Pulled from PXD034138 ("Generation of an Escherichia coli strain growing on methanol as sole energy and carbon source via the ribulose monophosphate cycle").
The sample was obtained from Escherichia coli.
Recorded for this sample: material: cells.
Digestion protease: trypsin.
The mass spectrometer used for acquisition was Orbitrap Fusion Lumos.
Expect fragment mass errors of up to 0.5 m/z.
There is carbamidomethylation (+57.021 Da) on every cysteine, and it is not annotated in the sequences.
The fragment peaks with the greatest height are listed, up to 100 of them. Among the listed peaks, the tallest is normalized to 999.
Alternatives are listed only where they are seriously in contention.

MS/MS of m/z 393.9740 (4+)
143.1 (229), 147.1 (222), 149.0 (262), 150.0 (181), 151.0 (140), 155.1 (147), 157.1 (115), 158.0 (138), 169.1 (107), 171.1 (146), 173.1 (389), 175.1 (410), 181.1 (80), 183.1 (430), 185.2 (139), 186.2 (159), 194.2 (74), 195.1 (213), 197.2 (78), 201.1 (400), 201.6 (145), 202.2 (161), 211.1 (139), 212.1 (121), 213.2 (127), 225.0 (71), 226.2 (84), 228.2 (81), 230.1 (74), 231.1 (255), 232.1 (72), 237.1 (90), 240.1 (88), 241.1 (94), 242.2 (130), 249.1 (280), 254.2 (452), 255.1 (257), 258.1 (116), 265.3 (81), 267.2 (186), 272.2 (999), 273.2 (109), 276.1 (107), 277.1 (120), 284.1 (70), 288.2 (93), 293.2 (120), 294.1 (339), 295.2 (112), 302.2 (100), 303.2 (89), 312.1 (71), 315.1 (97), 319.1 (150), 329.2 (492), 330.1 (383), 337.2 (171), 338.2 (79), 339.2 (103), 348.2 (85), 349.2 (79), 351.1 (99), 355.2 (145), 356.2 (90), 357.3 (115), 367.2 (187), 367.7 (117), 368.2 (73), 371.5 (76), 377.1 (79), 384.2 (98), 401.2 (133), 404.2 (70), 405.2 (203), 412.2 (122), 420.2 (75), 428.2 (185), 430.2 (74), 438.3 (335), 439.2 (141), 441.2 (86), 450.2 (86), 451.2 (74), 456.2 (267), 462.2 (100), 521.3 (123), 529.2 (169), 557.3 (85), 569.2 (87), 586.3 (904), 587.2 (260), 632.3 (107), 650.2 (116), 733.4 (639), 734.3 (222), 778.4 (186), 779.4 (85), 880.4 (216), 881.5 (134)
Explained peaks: 147.1 is y1, 294.1 is y2, 521.3 is y4, 650.2 is y5, 778.4 is y6, 254.2 is b2, 355.2 is b3, 456.2 is b4, 462.2 is b8^2, 404.2 is y3-18, 337.2 is b3-18, 438.3 is b4-18, 226.2 is a2, 779.4 is y6+i
Interpretation: RPTTEPLKEVQFK
Est. probability: 0.99
Mods: none; Chemical formula: C71H117N19O21; Calculated monoisotopic mass: 1571.8671 Da; Mass error: -0.2 ppm; Backbone bonds with an ion: 8 of 12; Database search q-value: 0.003; Protein: Ferrichrome outer membrane transporter/phage receptor (fhuA, P06971); Taxon: Escherichia coli